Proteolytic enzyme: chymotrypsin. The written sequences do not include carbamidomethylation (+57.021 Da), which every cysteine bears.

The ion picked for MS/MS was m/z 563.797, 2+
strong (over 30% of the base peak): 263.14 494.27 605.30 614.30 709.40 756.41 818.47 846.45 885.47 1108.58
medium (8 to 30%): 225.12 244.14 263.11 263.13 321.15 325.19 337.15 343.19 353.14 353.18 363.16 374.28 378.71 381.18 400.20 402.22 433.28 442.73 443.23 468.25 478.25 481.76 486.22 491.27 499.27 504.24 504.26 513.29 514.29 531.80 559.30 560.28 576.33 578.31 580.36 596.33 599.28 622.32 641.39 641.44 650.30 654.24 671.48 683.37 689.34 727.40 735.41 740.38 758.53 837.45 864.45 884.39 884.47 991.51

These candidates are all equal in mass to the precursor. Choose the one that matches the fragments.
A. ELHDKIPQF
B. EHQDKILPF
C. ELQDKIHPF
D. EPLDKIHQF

ELQDKIHPF, option C. The b and y ion matches total 3 for A, 3 for B, 13 for C and 1 for D.

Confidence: high, 99%
Identified fragments: 263.14: y2+; 343.19: a3+; 353.18: b3-H2O+; 378.71: y6++; 400.20: y3+; 442.73: y7++; 443.23: y7++ isotope; 486.22: b4+; 494.27: internal-DKIH; 499.27: y8++; 513.29: y4+; 614.30: b5+; 641.39: y5+; 709.40: b6-H2O+; 727.40: b6+; 756.41: y6+; 846.45: b7-H2O+; 864.45: b7+; 884.47: y7+